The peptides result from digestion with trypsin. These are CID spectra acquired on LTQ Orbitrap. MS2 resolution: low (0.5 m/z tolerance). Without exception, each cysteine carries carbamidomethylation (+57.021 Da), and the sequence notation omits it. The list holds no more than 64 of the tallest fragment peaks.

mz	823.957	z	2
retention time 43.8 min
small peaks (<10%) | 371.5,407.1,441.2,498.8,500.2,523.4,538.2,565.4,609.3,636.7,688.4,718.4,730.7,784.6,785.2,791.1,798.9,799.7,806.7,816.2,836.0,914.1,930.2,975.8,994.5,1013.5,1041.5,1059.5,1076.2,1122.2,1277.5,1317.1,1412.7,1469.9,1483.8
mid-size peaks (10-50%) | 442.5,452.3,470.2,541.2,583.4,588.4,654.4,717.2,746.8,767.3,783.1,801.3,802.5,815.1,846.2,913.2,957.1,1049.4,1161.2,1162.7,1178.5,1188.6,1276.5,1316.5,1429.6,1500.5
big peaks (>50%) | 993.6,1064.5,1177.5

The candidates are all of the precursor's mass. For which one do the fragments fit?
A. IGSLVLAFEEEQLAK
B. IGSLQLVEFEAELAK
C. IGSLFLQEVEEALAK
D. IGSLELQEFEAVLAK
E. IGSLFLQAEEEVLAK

A; IGSLVLAFEEEQLAK.

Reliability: 99%
Matched peaks: 441.2: y4-H2O; 452.3: b5-H2O; 470.2: b5; 565.4: b6-H2O; 583.4: b6; 588.4: y5; 654.4: b7; 717.2: y6; 767.3: y14^2+; 801.3: b8; 802.5: b8 M+1; 815.1: parent-H2O^2+; 846.2: y7; 930.2: b9; 993.6: y8; 994.5: y8 M+1; 1041.5: b10-H2O; 1059.5: b10; 1064.5: y9; 1177.5: y10; 1178.5: y10 M+1; 1188.6: b11; 1276.5: y11; 1277.5: y11 M+1; 1316.5: b12; 1412.7: b13-NH3; 1429.6: b13; 1483.8: b14-NH3; 1500.5: b14